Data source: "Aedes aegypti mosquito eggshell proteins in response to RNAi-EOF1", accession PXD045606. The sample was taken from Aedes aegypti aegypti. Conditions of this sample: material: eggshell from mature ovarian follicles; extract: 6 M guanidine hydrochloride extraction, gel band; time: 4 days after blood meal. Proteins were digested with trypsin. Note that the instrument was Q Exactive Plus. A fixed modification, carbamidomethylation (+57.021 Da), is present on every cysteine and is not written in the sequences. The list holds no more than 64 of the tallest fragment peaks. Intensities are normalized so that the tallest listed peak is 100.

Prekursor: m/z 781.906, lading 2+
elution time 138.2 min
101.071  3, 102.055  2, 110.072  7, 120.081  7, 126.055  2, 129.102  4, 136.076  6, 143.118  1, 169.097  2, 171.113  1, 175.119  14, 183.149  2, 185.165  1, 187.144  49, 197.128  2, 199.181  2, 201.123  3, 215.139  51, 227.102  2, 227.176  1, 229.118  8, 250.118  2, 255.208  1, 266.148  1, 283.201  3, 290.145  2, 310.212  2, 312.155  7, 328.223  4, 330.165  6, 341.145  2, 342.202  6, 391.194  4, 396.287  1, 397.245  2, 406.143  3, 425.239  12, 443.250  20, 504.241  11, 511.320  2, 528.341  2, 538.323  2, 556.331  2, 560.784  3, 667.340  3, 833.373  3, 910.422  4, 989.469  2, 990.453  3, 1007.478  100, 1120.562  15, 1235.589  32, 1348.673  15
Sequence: TLIDLPENYLTDR, probability 0.99
PTMs: none | Backbone bonds with an ion: 9 of 12 | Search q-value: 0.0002 | Residues whose order the peaks leave open: T1-L2, E7-N8, Y9-L10
Peak labels:
102.055	E immonium
136.076	Y immonium
175.119	y1
187.144	a2
197.128	b2-H2O
199.181	LI-CO internal
201.123	ID-CO internal
215.139	b2
227.102	PE internal
227.176	LI internal
229.118	ID internal
290.145	y2
310.212	b3-H2O
312.155	LTD-H2O internal
328.223	b3
330.165	LTD internal
341.145	PEN internal
342.202	LID internal
391.194	y3
425.239	b4-H2O
443.250	b4
504.241	y8^2+
528.341	a5
538.323	b5-H2O
556.331	b5
560.784	y9^2+
667.340	y5
910.422	y7
989.469	y8-H2O
990.453	y8-NH3
1007.478	y8
1120.562	y9
1235.589	y10
1348.673	y11